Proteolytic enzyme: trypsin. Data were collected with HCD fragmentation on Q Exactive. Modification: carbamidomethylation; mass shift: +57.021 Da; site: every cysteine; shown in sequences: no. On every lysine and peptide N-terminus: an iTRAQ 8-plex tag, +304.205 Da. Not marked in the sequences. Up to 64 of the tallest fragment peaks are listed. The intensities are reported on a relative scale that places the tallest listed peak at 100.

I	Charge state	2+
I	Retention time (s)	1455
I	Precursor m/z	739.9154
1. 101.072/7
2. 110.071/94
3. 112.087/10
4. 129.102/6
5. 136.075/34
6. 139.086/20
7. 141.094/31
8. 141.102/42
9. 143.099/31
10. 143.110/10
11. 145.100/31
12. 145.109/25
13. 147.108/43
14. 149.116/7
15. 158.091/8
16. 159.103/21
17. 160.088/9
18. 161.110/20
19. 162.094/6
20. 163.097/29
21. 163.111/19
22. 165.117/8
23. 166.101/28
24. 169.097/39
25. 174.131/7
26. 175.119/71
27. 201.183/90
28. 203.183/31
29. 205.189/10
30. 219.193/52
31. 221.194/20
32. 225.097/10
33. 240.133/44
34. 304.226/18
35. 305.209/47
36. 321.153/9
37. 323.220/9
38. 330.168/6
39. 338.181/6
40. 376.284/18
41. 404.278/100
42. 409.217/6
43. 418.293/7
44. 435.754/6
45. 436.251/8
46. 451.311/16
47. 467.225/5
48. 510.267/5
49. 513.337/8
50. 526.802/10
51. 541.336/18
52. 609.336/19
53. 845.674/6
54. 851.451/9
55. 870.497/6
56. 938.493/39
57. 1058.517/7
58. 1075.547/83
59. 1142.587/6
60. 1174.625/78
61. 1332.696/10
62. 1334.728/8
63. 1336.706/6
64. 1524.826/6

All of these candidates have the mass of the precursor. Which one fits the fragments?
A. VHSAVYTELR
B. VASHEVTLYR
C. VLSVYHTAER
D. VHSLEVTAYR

VHSLEVTAYR, choice D.

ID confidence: high
Assigned peaks: 404.278 (b1) | 110.071 (imm. H) | 1075.547 (y9) | 175.119 (y1) | 938.493 (y8) | 136.075 (imm. Y) | 609.336 (y5) | 376.284 (a1) | 541.336 (b2) | 526.802 (b7-H2O^2) | 112.087 (imm. R-NH3) | 321.153 (y2-NH3) | 851.451 (y7) | 513.337 (a2) | 158.091 (y1-NH3) | 1058.517 (y9-NH3) | 338.181 (y2) | 409.217 (y3) | 435.754 (b5^2) | 870.497 (b5) | 467.225 (internal HSLE) | 510.267 (y4)